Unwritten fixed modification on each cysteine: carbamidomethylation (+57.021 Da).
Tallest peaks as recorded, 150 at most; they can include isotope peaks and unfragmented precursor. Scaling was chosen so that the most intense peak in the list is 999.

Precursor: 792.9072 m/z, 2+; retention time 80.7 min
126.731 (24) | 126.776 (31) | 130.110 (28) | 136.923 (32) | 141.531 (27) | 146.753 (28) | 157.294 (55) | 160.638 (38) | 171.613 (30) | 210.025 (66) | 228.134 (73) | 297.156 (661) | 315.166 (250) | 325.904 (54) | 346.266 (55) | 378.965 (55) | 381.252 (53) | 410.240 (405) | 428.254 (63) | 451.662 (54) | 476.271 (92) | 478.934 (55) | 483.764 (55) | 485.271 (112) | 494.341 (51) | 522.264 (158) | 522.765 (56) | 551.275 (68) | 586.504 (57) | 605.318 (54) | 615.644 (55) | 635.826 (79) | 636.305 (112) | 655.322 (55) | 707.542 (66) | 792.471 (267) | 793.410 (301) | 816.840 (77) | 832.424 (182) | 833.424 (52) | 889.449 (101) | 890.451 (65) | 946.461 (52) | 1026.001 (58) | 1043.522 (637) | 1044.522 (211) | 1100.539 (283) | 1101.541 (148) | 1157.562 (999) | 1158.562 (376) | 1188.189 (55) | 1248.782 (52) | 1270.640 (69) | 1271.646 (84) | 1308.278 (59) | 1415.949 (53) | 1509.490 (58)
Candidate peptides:
  [Carbamyl]-ALSIGGPGGPVCSEIK (0.90)
Mods: carbamylation on the N-terminus
Elemental formula: C67H113N19O23S
Calculated mass: 1583.7977 Da
Source protein: Pyruvic-ferredoxin oxidoreductase, alpha subunit (porA, A0A916P4A3)
Position in protein: 320-335
Assignments: 476.271 = y4 | 636.305 = y5 +C | 832.424 = y7 +PV | 889.449 = y8 +G | 946.461 = y9 +G | 1043.522 = y10 +P | 522.264 = y10(2+) | 1100.539 = y11 +G | 1157.562 = y12 +G | 1270.640 = y13 +I | 635.826 = y13(2+) | 228.134 = b2 +[Carbamyl]-AL | 315.166 = b3 +S | 428.254 = b4 +I | 485.271 = b5 +G | 297.156 = b3-18 | 410.240 = b4-18 | 522.765 = y10(2+) 13C | 833.424 = y7 13C | 890.451 = y8 13C | 1044.522 = y10 13C | 1101.541 = y11 13C | 1158.562 = y12 13C | 1271.646 = y13 13C

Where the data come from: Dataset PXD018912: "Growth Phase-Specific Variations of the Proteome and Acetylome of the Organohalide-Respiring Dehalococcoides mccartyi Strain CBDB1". The biological material was derived from Dehalococcoides mccartyi CBDB1. Protease used: trypsin.